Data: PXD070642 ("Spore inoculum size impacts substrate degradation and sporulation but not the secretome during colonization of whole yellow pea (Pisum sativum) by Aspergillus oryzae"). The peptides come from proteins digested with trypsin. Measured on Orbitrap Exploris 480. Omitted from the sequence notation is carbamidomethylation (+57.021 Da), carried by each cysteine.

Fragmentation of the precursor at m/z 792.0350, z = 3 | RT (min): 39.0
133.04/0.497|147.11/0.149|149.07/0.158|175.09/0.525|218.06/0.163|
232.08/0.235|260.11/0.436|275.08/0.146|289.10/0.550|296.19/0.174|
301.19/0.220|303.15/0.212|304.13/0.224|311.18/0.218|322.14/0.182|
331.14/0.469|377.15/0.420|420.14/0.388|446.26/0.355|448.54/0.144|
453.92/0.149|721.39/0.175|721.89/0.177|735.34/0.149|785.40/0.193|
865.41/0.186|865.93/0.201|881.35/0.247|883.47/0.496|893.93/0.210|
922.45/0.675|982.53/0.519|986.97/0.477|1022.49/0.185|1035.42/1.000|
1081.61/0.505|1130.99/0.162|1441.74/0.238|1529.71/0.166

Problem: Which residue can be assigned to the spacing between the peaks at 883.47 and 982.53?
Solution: Subtraction gives 99.06, which matches the residue mass of valine (V) (99.07).

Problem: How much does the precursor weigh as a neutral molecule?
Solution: From (m/z − 1.00728) × 3 we get 2373.083 Da.

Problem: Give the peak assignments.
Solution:
y18^2	922.45
internal-GCA	289.10
y9	982.53
y10	1081.61
immonium C(cam)	133.04
y8	883.47
y19^2	986.97
b3	331.14
y4	446.26
y13	1441.74
internal-CA	232.08
a3	303.15
y17^2	893.93
y15^2	785.40
y16^2	865.41
y20^2	1022.49
y13^2+i	721.89
y13^2	721.39
internal-GC	218.06
y22^2	1130.99
y1	147.11
y21^3	735.34

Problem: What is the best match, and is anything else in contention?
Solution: LGCAEGGCGACTVVVSHVNPTTK (99%)